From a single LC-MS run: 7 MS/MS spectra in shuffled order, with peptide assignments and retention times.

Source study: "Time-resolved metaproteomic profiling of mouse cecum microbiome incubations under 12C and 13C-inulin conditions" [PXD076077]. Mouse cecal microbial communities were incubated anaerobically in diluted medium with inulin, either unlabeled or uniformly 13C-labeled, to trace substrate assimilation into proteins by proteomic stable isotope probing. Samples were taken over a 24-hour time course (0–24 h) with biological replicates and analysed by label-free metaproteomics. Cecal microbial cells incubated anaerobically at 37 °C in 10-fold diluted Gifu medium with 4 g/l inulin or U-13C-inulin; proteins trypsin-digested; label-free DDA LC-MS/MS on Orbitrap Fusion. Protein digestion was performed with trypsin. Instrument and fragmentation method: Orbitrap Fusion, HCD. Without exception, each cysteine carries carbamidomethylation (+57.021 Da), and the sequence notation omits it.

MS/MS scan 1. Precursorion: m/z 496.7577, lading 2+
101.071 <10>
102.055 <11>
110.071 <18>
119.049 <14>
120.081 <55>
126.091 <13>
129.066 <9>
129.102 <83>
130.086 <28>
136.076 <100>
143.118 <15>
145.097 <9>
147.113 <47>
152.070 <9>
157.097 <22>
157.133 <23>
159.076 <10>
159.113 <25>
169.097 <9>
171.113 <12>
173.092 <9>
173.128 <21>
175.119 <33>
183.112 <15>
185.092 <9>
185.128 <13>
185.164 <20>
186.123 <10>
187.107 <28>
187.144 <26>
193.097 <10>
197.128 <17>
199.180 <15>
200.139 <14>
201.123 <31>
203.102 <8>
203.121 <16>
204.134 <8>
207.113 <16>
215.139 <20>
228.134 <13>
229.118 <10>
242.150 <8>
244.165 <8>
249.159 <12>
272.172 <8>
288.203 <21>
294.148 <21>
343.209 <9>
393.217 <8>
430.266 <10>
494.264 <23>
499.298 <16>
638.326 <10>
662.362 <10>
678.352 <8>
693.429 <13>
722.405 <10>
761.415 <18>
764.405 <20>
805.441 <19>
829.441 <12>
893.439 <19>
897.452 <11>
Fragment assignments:
ion	m/z
y1 +K	147.113
y2 +M[+15.9949]	294.148
y3 +V	393.217
y4 +T	494.264
y8	893.439
b2 +VG	157.097
y1-17	130.086
y4-64	430.266
y8-64	829.441
a2	129.102
Peptide call: VGDNITVM[+15.9949]K [99%]
tR = 19.8 min

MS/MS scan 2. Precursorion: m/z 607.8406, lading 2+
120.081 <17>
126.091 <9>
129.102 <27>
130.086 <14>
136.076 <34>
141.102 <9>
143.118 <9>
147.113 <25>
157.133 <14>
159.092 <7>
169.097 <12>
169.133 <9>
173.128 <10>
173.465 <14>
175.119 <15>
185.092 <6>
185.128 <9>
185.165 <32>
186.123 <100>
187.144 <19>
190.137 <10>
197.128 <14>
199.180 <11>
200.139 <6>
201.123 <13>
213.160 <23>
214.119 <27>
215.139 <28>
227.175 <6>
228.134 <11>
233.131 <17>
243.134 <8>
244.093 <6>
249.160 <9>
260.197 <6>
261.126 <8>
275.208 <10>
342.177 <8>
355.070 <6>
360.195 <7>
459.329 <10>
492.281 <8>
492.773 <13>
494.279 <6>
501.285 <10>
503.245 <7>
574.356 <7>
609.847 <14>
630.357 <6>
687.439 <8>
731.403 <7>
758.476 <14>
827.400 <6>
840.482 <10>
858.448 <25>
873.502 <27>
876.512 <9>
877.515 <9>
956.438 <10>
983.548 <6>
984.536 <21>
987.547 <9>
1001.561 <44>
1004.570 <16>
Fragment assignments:
ion	m/z
y1 +K	147.113
y2 +K	275.208
y4 +AL	459.329
y5 +D	574.356
y6 +L	687.439
y7 +A	758.476
y8 +D	873.502
y9 +Q	1001.561
y9^2	501.285
b2 +NV	214.119
b3 +Q	342.177
y1-18	129.102
y1-17	130.086
y9-18	983.548
y9-17	984.536
y9-18^2	492.281
y9-17^2	492.773
a2	186.123
Peptide call: NVQDALDALKK [99%]
tR = 34.5 min

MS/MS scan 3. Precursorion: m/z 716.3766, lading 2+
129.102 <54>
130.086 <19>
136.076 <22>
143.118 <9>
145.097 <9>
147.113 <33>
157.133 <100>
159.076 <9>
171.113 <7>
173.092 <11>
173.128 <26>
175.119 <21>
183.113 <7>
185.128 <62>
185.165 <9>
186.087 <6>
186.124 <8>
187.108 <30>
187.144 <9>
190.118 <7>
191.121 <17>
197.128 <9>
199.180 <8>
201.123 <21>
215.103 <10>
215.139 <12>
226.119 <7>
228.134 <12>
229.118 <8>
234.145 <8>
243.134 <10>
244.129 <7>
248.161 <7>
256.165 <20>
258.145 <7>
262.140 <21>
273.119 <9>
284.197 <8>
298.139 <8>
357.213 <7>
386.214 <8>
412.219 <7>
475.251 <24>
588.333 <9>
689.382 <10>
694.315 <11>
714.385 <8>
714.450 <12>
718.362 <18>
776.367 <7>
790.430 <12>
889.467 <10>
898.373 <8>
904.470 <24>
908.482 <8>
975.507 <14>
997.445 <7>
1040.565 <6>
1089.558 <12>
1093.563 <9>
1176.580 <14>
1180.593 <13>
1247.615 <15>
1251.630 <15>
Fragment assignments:
ion	m/z
y1 +K	147.113
y2 +D	262.140
y4 +NV	475.251
y5 +I	588.333
y6 +T	689.382
y7 +T	790.430
y8 +N	904.470
y9 +A	975.507
y10 +N	1089.558
y11 +S	1176.580
y12 +A	1247.615
b2 +AI	185.128
b3 +A	256.165
y1-18	129.102
y1-17	130.086
y2-18	244.129
a2	157.133
int. AS	159.076
int. NA	186.087
int. VD-28	187.108
int. TI-28	187.144
int. TI-18	197.128
int. VD	215.103
int. TI	215.139
int. IN	228.134
int. ASN	273.119
Peptide call: AIASNANTTINVDK [99%]
tR = 19.6 min

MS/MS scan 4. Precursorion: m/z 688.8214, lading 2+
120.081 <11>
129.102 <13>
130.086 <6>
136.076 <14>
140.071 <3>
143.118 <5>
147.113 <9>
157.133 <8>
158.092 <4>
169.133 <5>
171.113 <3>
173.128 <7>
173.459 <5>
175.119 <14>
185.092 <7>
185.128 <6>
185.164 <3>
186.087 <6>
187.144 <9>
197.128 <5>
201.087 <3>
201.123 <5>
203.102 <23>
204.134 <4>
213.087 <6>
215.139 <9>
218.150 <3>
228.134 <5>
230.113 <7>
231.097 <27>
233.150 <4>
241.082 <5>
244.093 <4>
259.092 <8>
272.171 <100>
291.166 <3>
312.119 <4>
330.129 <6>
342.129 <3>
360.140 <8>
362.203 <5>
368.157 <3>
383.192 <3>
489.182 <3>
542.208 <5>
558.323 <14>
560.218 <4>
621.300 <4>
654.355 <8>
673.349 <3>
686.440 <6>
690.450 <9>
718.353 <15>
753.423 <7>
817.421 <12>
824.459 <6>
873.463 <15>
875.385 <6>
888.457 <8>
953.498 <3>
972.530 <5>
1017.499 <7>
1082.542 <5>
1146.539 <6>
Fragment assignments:
ion	m/z
y1 +R	175.119
y2 +P	272.171
y6	718.353
y7 +V	817.421
y8 +A	888.457
y9 +E	1017.499
y10 +E	1146.539
b2 +TE	231.097
b3 +E	360.140
b4 +E	489.182
b5 +A	560.218
y1-17	158.092
y6-64	654.355
y7-64	753.423
y8-64	824.459
y9-64	953.498
y10-64	1082.542
b2-18	213.087
b3-18	342.129
b5-18	542.208
a2	203.102
int. AV-28	143.118
int. AV	171.113
int. EA	201.087
int. EE-18	241.082
int. EE	259.092
int. EEA-18	312.119
int. EEA	330.129
Peptide call: TEEEAVAM[+15.9949]IDPR [99%]
tR = 26.9 min

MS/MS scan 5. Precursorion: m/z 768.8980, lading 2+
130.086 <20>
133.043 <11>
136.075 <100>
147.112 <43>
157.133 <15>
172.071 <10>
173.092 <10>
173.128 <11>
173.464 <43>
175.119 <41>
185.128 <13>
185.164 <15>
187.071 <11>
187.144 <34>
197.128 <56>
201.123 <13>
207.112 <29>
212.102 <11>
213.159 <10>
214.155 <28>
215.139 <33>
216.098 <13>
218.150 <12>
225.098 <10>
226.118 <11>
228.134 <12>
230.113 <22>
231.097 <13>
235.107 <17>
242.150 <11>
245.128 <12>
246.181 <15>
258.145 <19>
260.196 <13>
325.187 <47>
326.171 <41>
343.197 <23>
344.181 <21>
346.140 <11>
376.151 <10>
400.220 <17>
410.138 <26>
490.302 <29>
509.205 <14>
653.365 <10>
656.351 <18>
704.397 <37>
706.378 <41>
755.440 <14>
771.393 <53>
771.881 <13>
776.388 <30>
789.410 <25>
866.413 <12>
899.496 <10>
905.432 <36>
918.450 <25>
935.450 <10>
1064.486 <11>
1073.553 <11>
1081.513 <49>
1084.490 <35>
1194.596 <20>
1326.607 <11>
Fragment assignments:
ion	m/z
y1 +K	147.112
y7	789.410
y8 +E	918.450
y9 +Y	1081.513
y10 +I	1194.596
b2 +IT	215.139
b3 +Q	343.197
y1-17	130.086
y2-17	258.145
y7-18	771.393
y9-17	1064.486
b2-18	197.128
b3-18	325.187
b3-17	326.171
a2	187.144
int. EG	187.071
int. TQ-18	212.102
int. QI-28	214.155
int. TN	216.098
int. TQ	230.113
int. QI	242.150
immonium Y	136.075
Peptide call: ITQIYEGTNEIQK [99%]
tR = 28.1 min

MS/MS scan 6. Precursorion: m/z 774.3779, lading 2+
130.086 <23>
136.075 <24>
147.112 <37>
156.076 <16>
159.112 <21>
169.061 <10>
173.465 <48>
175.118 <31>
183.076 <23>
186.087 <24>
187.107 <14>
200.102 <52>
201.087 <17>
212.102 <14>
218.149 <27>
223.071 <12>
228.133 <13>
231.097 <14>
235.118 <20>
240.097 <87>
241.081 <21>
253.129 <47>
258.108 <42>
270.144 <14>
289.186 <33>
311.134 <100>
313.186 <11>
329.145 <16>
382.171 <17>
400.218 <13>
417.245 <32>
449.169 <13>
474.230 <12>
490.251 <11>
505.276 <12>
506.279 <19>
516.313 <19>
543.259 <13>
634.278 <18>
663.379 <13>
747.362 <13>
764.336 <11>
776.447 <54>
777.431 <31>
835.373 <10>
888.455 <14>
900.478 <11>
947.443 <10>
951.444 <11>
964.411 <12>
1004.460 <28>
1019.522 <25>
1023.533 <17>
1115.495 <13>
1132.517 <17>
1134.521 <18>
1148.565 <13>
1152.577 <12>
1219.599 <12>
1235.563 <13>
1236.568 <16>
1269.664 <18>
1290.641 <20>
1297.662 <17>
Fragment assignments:
ion	m/z
y1 +K	147.112
y2 +A	218.149
y3 +A	289.186
y4 +Q	417.245
y5 +V	516.313
y6 +F	663.379
y9 +NQN	1019.522
y10 +E	1148.565
y11 +A	1219.599
y12 +A	1290.641
b2 +EQ	258.108
b3 +A	329.145
y1-17	130.086
y4-17	400.218
y8-17	888.455
b2-18	240.097
b2-17	241.081
b3-18	311.134
b4-18	382.171
int. AE-18	183.076
int. QA	200.102
int. AE	201.087
int. VQ	228.133
Peptide call: EQAAENQNFVQAAK [99%]
tR = 17.2 min

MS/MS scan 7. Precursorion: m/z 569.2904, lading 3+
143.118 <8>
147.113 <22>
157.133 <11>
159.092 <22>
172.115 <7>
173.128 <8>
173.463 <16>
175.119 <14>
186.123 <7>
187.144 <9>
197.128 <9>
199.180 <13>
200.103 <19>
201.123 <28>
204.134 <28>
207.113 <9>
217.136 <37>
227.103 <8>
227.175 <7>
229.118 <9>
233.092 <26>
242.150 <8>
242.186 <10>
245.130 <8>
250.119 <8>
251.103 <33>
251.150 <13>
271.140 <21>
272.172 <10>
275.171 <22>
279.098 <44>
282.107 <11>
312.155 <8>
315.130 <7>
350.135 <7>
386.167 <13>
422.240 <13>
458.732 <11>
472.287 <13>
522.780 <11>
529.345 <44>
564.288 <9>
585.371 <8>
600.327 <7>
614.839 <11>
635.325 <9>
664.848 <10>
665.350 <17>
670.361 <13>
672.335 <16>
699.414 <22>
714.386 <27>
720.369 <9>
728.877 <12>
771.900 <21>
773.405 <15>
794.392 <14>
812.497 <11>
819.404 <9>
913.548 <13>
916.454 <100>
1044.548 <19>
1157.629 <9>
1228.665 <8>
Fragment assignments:
ion	m/z
y1 +K	147.113
y2 +G	204.134
y3 +A	275.171
y4 +F	422.240
y6 +SY	672.335
y7 +F	819.404
y8 +P	916.454
y8^2	458.732
y9 +K	1044.548
y9^2	522.780
y10 +L	1157.629
y11 +A	1228.665
y11^2	614.839
y13^2 +AQ	714.386
y14^2 +D	771.900
b2 +YD	279.098
b3 +A	350.135
y2-18	186.123
y12-17^2	670.361
a2	251.103
int. AQ	200.103
int. LK	242.186
int. PF	245.130
int. AQA	271.140
int. DAQ	315.130
int. DAQA	386.167
Peptide call: YDAQALKPFSYFAGK [99%]
tR = 55.6 min